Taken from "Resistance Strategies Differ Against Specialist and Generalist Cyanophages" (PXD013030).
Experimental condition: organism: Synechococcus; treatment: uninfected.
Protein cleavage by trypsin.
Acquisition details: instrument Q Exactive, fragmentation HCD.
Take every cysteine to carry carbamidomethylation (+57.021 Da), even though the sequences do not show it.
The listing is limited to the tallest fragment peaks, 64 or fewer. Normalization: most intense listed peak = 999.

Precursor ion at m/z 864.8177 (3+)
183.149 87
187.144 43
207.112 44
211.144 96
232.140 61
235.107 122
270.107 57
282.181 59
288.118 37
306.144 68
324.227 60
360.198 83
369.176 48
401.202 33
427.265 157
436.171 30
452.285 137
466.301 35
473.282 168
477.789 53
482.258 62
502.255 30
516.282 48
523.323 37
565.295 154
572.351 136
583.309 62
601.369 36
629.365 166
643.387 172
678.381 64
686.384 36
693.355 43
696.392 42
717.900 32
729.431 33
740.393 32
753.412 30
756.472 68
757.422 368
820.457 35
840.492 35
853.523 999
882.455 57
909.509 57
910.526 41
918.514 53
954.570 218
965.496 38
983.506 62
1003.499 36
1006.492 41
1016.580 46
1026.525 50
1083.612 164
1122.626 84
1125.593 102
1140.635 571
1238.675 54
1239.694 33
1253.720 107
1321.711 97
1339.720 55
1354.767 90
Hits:
  YAAPLLQPGDVLTIGETPLAVIQGR	0.99
PTMs: none
Calculated monoisotopic mass: 2591.4323 Da
Error: -0.4 ppm
Backbone bonds with an ion: 19 of 24
Peak identities:
183.149 87 internal PL-CO
187.144 43 n/a
207.112 44 a2
211.144 96 internal PL
232.140 61 y2
235.107 122 b2
270.107 57 internal PGD
282.181 59 internal APL
288.118 37 internal GET
306.144 68 b3
324.227 60 internal PLL
360.198 83 y3
369.176 48 internal PGDV
401.202 33 internal TIGE
427.265 157 y8++
436.171 30 n/a
452.285 137 internal PLLQ
466.301 35 n/a
473.282 168 y4
477.789 53 y9++
482.258 62 internal PGDVL
502.255 30 n/a
516.282 48 b5
523.323 37 n/a
565.295 154 n/a
572.351 136 y5
583.309 62 internal PGDVLT
601.369 36 a6
629.365 166 b6
643.387 172 y6
678.381 64 n/a
686.384 36 n/a
693.355 43 n/a
696.392 42 n/a
717.900 32 n/a
729.431 33 a7
740.393 32 b7-NH3
753.412 30 n/a
756.472 68 y7
757.422 368 b7
820.457 35 n/a
840.492 35 n/a
853.523 999 y8
882.455 57 n/a
909.509 57 y18-H2O++
910.526 41 n/a
918.514 53 y18++
954.570 218 y9
965.496 38 n/a
983.506 62 n/a
1003.499 36 n/a
1006.492 41 n/a
1016.580 46 n/a
1026.525 50 b10
1083.612 164 y10
1122.626 84 y11-H2O
1125.593 102 b11
1140.635 571 y11
1238.675 54 b12
1239.694 33 n/a
1253.720 107 y12
1321.711 97 b13-H2O
1339.720 55 b13
1354.767 90 y13